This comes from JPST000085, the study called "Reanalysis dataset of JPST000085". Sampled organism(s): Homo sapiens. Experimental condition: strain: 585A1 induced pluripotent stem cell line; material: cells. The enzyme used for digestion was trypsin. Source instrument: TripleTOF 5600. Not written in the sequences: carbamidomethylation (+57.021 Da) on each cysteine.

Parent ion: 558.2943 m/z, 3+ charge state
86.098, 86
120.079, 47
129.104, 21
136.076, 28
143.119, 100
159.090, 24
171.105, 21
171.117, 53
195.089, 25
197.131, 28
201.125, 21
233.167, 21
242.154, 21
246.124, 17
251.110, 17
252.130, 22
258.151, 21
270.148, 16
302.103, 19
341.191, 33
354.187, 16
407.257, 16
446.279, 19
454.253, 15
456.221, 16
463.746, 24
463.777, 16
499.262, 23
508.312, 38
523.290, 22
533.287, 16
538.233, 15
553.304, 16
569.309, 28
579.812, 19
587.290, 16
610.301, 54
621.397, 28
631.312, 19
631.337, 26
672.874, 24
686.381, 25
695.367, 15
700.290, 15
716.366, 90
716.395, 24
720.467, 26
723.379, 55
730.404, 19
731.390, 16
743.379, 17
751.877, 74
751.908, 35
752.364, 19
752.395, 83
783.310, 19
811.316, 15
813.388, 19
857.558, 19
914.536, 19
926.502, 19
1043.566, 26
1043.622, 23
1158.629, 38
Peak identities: y4 508.31, y5 621.40, y6 720.47, y8 914.54, y10 1158.63, y10^2 579.81, y12^2 716.37, y13^2 751.88, b3 242.15, y13-NH3^2 743.38, a2 143.12, immonium L/I 86.10, immonium F 120.08, immonium W 159.09
Shortlist:
* GLASWDEGHVLTFLK (near certain, 99%)
Modifications: none
Formula: C78H117N19O22
Error: -0.6 ppm
Organism: Homo sapiens
Precursor neutral mass: 1671.861 Da
Stretches of unproven order: G1-L2, S4-W5, D6-E7, G8-H9, T12-K15